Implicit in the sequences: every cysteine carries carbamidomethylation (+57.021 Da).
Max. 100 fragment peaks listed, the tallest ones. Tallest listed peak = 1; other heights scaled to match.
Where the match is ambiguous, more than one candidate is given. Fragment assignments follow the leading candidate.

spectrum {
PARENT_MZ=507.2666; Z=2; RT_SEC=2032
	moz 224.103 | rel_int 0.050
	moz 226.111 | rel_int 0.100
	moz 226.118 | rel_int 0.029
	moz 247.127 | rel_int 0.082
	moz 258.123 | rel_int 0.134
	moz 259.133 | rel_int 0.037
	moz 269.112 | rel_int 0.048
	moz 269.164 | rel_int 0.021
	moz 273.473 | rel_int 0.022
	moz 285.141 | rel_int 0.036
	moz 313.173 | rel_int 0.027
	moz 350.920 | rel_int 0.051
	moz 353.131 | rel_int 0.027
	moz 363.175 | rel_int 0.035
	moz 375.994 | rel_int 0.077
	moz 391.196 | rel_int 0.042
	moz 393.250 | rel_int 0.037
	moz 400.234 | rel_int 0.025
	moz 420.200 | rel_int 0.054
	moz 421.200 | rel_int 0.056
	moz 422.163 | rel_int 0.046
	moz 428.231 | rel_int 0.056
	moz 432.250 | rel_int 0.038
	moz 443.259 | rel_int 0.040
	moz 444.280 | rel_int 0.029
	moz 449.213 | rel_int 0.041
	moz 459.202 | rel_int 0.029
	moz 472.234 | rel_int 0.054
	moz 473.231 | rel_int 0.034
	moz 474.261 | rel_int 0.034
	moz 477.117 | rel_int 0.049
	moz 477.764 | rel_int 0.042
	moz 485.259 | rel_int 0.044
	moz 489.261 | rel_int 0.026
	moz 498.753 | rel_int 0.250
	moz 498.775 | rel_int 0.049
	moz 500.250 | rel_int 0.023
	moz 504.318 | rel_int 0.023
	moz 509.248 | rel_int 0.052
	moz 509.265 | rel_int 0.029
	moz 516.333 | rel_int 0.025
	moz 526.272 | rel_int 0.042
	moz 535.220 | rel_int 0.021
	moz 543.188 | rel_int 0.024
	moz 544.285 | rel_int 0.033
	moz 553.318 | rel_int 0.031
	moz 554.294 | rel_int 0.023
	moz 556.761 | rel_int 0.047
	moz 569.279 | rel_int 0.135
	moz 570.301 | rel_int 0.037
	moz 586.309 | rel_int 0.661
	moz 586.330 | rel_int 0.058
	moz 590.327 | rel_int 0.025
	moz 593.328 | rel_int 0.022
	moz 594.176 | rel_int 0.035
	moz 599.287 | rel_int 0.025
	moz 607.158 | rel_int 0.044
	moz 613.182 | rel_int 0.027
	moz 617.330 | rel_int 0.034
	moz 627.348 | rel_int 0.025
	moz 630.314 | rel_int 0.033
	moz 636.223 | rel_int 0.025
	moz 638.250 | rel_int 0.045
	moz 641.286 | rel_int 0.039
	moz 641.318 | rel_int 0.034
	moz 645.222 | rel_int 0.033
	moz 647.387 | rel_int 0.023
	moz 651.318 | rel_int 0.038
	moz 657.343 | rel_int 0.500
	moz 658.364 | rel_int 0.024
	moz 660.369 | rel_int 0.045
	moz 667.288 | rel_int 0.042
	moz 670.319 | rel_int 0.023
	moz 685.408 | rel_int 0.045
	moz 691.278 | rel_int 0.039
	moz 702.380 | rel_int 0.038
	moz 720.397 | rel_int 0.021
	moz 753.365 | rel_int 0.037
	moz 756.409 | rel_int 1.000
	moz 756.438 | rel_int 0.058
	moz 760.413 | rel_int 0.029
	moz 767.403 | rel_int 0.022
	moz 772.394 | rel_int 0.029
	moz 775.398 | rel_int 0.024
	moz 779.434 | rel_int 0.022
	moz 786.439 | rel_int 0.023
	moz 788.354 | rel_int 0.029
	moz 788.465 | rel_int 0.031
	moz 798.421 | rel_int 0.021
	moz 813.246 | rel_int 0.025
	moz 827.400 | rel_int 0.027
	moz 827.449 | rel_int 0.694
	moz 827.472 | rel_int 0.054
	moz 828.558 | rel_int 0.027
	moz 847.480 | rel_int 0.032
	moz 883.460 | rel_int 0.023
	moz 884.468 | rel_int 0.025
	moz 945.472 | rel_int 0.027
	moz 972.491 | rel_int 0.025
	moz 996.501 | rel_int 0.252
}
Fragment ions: 489.261 is y3 +QWR; 586.309 is y4 +P; 657.343 is y5 +A; 756.409 is y6 +V; 827.449 is y7 +A; 258.123 is b2 +WA; 428.231 is b4 +VA; 472.234 is y3-NH3; 569.279 is y4-NH3; 285.141 is y4-NH3^2; 400.234 is a4; 498.753 is precursor-NH3^2; 226.118 is PQ internal
Best match: WAVAPQWR [secure, 98%]
PTMs: none
Molecular formula: C49H68N14O10
Calculated mass: 1012.5243 Da
Matched intensity: 52%
Taxon: Caulobacter vibrioides
Precursor neutral mass: 1012.519 Da
Order not fixed by the main ion series: Q6-R8

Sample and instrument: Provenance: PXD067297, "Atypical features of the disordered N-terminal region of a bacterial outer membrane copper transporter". Derived from Caulobacter vibrioides NA1000. Recorded for this sample: strain: NA1000; medium: PYE. Cleavage enzyme: trypsin. The instrument in this experiment was timsTOF Pro.